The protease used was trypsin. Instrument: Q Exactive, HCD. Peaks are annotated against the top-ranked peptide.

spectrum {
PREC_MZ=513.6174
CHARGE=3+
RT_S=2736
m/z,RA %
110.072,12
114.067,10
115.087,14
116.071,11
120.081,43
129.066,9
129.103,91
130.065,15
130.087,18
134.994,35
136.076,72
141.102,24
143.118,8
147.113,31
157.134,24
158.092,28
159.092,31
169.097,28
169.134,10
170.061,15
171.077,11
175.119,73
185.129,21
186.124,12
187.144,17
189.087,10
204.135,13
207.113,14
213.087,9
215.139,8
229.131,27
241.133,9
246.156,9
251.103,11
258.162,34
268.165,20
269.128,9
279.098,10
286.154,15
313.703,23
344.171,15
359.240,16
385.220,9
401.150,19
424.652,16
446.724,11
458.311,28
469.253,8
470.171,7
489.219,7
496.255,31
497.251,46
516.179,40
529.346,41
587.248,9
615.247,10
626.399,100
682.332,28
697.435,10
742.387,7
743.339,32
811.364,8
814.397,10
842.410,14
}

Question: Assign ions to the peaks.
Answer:
175.119: y(1)
246.156: y(2)
359.240: y(3)
458.311: y(4)
529.346: y(5)
626.399: y(6)
313.703: y(6)^2
697.435: y(7)
743.339: b(7)
842.410: b(8)
158.092: y(1)-17
229.131: y(2)-17
496.255: b(5)-17
268.165: int(VAP)
401.150: int(PMGD)
516.179: int(PMGDD)
615.247: int(PMGDDV)

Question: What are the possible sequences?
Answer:
#1 KVPMGDDVAPAVIAR - confident